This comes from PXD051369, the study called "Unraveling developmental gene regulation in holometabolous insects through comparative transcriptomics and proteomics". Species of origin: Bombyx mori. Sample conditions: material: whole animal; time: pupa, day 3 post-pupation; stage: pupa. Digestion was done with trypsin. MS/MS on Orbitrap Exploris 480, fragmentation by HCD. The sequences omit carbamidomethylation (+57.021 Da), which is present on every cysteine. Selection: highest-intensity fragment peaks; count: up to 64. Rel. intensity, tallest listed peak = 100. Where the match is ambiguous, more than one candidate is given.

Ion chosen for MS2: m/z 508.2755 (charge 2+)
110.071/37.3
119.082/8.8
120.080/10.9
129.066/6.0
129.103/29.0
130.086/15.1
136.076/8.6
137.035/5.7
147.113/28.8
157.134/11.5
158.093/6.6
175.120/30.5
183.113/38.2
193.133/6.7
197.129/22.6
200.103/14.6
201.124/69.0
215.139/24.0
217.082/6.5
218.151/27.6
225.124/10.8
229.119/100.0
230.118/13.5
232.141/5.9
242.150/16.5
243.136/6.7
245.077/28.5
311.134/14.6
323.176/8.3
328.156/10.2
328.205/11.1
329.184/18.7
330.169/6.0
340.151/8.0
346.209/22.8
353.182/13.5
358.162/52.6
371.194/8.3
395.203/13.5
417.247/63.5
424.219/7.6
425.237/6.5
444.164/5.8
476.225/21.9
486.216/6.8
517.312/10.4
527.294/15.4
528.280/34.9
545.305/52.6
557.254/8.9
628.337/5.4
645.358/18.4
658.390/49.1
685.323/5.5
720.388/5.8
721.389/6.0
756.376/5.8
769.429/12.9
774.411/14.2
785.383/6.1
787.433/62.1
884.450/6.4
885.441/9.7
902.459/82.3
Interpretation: LDELQAQAK
Confidence: 99%
Alternative assignments: nothing close
Elemental formula: C43H74N12O16
Error: +1.8 ppm
Share of listed intensity explained: 68%
Bonds covered: 8 of 8
Taxon: Bombyx mori
Residues whose order the peaks leave open: none
Ion assignments:
- y1, 147.113
- y2, 218.151
- y3, 346.209
- y4, 417.247
- y5, 545.305
- y6, 658.390
- y7, 787.433
- y8, 902.459
- b2, 229.119
- b3, 358.162
- y1-H2O, 129.103
- y1-NH3, 130.086
- y3-NH3, 329.184
- y5-NH3, 528.280
- y7-H2O, 769.429
- y8-H2O, 884.450
- y8-NH3, 885.441
- b3-H2O, 340.151
- a2, 201.124
- a3, 330.169
- internal QA, 200.103
- internal EL-CO, 215.139
- internal DE-CO, 217.082
- internal EL-H2O, 225.124
- internal LQ, 242.150
- internal EL, 243.136
- internal DE, 245.077
- internal ELQ-H2O, 353.182
- internal ELQ, 371.194